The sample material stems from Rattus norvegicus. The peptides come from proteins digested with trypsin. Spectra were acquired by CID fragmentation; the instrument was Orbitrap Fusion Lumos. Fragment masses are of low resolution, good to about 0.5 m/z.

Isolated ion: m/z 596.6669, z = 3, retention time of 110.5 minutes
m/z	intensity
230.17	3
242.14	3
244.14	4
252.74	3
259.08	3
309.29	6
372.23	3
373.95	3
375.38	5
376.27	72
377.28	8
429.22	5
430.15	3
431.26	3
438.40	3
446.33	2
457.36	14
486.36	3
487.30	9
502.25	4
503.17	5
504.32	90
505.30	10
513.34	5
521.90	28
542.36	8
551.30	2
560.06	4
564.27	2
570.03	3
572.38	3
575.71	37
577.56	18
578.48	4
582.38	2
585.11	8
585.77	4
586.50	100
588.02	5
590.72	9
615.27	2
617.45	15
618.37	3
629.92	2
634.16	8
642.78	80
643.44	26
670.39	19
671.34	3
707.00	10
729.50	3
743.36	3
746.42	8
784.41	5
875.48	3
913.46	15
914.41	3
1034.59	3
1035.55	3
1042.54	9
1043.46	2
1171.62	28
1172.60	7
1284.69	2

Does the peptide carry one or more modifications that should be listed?
Yes, record a TMT 6/10/11-plex tag on the N-terminus and a TMT 6/10/11-plex tag on K11.

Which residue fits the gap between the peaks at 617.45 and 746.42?
Difference 128.97, in line with glutamate (E) (residue mass 129.04).

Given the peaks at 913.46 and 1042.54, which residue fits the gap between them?
The spacing comes out at 129.08. That corresponds to glutamate (E), residue mass 129.04.

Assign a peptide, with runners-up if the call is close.
[TMT6plex]-AQLQNEEELQK[TMT6plex]
Assignment confidence: almost certain, 99%

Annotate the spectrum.
376.27 [y1], 504.32 [y2], 252.74 [y2++], 617.45 [y3], 309.29 [y3++], 746.42 [y4], 875.48 [y5], 438.40 [y5++], 429.22 [b2], 542.36 [b3], 670.39 [b4], 784.41 [b5], 913.46 [b6], 457.36 [b6++], 1042.54 [b7], 521.90 [b7++], 1171.62 [b8], 586.50 [b8++], 1284.69 [b9], 642.78 [b9++], 707.00 [b10++], 486.36 [y2-H2O], 487.30 [y2-NH3], 729.50 [y4-NH3], 577.56 [b8-H2O++], 590.72 [precursor-H2O+++], 377.28 [y1 M+1], 505.30 [y2 M+1], 618.37 [y3 M+1], 914.41 [b6 M+1], 1043.46 [b7 M+1], 1172.60 [b8 M+1]

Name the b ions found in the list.
b2, b3, b4, b5, b6, b7, b8, b9 and b10.

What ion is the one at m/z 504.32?
That peak, m/z 504.32, is y2: the last 2 residues (QK), charge 1+.

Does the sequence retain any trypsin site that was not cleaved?
No.

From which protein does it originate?
Cytochrome P450 4A2 (Cyp4a2, P20816), residues 266 to 276 (not unique: other genes encoding it, 3).